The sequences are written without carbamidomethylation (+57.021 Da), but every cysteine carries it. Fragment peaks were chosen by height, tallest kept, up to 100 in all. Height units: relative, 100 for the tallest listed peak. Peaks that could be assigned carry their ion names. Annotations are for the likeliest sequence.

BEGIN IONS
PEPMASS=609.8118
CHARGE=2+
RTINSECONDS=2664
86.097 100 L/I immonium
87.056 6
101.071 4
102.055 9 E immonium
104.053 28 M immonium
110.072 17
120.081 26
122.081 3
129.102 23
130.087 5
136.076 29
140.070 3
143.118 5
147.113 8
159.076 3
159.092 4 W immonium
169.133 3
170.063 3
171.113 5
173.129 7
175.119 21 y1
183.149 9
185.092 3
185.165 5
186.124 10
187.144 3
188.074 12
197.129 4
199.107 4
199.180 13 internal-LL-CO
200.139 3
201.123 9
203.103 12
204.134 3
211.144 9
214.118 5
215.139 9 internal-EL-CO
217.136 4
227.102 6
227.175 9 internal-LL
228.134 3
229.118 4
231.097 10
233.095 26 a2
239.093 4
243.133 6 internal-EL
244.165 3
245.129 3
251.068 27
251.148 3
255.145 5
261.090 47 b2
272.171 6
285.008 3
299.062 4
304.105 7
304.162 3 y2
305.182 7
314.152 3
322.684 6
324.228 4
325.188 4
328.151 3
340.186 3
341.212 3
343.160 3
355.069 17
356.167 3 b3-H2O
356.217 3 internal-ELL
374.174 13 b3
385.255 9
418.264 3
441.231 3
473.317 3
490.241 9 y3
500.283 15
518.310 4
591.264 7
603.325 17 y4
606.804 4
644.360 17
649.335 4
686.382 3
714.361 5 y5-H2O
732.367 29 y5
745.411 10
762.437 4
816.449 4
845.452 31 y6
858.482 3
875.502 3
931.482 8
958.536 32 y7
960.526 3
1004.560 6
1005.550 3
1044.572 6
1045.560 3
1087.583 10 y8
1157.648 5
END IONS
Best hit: MELLELWER
Posterior probability: 0.99
PTMs: none
Monoisotopic mass: 1217.6114 Da
Error: -2.0 ppm
Explained intensity: 45%

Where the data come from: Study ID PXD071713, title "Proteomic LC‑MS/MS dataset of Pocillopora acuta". Derived from Pocillopora acuta. Proteolysis was carried out with trypsin. These are HCD spectra acquired on Q Exactive HF.